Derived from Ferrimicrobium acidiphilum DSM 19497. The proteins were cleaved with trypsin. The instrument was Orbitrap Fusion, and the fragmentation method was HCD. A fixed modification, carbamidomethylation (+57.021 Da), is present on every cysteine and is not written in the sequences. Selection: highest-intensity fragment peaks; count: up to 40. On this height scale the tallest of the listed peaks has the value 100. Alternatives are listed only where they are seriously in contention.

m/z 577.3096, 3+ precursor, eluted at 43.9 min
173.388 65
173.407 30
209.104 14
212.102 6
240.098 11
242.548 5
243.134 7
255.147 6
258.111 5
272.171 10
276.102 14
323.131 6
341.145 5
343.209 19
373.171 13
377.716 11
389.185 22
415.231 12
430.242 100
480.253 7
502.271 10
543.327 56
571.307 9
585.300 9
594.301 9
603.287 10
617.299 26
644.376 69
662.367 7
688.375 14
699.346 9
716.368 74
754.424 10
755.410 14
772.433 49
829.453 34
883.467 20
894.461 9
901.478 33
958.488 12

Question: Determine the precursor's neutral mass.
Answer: Multiplying (m/z − 1.00728) by 3 gives a neutral mass of 1728.907 Da.

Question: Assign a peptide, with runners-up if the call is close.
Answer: M(+15.99)QIIDVIEQTISAPR, 99%

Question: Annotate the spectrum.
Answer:
mz,ion
430.242,y4
716.368,b6
644.376,y6
543.327,y5
772.433,y7
829.453,b7
901.478,y8
617.299,b5
389.185,b3
883.467,y8-H2O
343.209,y3
276.102,b2
755.410,y7-NH3
688.375,a6
958.488,b8
240.098,internal-EQ-H2O
377.716,y7-H2O^2+
754.424,y7-H2O
272.171,y2
502.271,b4
699.346,b6-NH3
571.307,prec-H2O^3+
662.367,y12-H2O^2+
243.134,internal-IE
212.102,b2-CH4SO
255.147,y2-NH3
258.111,internal-EQ

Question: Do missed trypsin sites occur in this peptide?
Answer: None were missed.

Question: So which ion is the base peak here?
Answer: The signal at m/z 430.242 is annotated y4: the last 4 residues (SAPR), charge 1+.

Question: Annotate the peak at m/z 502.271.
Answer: The peak at m/z 502.271 comes from b4, that is, the first 4 residues (MQII), charge 1+.